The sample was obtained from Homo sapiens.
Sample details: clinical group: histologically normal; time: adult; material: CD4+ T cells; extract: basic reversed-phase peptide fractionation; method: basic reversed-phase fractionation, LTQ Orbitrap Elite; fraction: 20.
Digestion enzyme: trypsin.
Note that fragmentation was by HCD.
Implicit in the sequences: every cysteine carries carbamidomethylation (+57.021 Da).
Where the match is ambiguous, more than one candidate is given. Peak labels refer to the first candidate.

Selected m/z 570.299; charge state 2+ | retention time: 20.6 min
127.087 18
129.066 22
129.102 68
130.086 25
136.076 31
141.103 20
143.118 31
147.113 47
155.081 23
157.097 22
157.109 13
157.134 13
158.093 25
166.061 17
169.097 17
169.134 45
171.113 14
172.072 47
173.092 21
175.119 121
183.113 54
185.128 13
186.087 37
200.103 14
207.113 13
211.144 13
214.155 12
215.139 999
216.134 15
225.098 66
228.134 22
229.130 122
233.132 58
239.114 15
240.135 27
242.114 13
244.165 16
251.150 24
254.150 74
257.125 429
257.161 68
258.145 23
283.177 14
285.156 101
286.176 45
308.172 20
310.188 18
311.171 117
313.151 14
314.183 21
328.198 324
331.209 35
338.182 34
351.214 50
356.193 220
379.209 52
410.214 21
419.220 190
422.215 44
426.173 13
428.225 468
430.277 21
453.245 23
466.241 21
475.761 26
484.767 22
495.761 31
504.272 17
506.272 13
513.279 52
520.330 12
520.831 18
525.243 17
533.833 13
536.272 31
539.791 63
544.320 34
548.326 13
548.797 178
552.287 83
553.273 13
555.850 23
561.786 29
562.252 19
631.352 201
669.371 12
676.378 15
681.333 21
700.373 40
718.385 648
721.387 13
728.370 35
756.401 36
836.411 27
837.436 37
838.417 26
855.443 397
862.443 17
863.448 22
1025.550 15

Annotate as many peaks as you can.
- y1, 175.119
- y3, 331.209
- y4, 430.277
- y5, 544.320
- y6, 631.352
- y7, 718.385
- y8, 855.443
- y8 2+, 428.225
- y9 2+, 484.767
- y10, 1025.550
- y10 2+, 513.279
- b2, 172.072
- b3, 285.156
- b4, 422.215
- y1-H2O, 157.109
- y1-NH3, 158.093
- y3-NH3, 314.183
- y7-H2O, 700.373
- y8-H2O, 837.436
- y8-NH3, 838.417
- y8-H2O 2+, 419.220
- y9-H2O 2+, 475.761
- y10-H2O 2+, 504.272
- a3, 257.161
- precursor-NH3 2+, 561.786
- int. GIH, 308.172
- int. IHS, 338.182
- int. HSSN, 426.173

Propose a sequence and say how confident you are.
(carb)-AGIHSSNVGVR
Match confidence: high

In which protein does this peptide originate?
HEAT repeat-containing protein 3 (HEATR3, Q7Z4Q2), residues 546 to 556.

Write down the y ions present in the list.
y1, y3, y4, y5, y6, y7, y8, y9 and y10.

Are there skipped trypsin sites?
No missed sites.